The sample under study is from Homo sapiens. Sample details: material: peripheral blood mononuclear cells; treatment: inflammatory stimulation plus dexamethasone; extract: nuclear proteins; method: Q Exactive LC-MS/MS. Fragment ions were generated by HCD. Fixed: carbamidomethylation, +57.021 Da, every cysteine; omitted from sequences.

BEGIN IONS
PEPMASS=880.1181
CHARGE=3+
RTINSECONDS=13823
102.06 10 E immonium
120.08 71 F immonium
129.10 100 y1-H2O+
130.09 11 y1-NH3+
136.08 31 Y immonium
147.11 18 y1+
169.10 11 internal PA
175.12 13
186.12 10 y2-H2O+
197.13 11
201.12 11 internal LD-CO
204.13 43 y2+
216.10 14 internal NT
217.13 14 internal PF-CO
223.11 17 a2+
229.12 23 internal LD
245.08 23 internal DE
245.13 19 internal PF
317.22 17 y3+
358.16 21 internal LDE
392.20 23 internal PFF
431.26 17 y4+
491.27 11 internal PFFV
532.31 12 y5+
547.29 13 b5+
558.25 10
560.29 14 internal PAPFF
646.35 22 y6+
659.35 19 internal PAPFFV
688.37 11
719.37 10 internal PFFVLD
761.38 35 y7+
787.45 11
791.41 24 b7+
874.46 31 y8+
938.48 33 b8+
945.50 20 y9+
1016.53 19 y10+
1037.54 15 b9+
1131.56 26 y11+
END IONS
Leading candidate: SYKPAPFFVLDEIDAALDNTNIGK
Confidence: 0.99
PTMs: none
Chemical formula: C121H184N28O38
Monoisotopic mass: 2637.3326 Da
Mass error: -0.1 ppm
Share of listed intensity explained: 93%
Bond coverage: 15 of 23
From protein: Structural maintenance of chromosomes protein 1A (SMC1A, Q14683)
Location: 1146-1169
Protein's organism: Homo sapiens
Residues whose order the peaks leave open: S1-A5, P6-F7, L10-I13